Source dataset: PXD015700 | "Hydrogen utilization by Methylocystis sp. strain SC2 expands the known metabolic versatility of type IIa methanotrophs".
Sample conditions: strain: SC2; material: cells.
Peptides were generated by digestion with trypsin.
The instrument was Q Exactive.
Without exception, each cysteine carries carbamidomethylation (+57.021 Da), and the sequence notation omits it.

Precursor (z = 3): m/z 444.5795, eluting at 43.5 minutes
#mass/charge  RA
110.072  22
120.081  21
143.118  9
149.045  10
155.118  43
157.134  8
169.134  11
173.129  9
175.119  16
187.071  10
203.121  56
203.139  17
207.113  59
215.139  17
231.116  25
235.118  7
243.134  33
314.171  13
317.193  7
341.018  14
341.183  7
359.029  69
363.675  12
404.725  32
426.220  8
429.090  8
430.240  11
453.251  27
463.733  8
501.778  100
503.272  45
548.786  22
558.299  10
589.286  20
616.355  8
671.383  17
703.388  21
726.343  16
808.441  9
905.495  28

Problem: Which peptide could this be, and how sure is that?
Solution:
  VMVPPHIQPGTR, probability 99%

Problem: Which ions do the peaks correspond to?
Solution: 110.072 imm H; 175.119 y1; 203.121 a2; 207.113 y4-NH3++; 231.116 b2; 235.118 internal-PH; 404.725 y7++; 430.240 y4; 453.251 y8++; 501.778 y9++; 558.299 y5; 671.383 y6; 808.441 y7; 905.495 y8

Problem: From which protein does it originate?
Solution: Elongation factor P (efp, A0ABX6EFW0, Methylocystis rosea), residues 162 to 173.

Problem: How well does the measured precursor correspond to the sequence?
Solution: Calculation gives m/z 444.5799, hence an error of -1.0 ppm.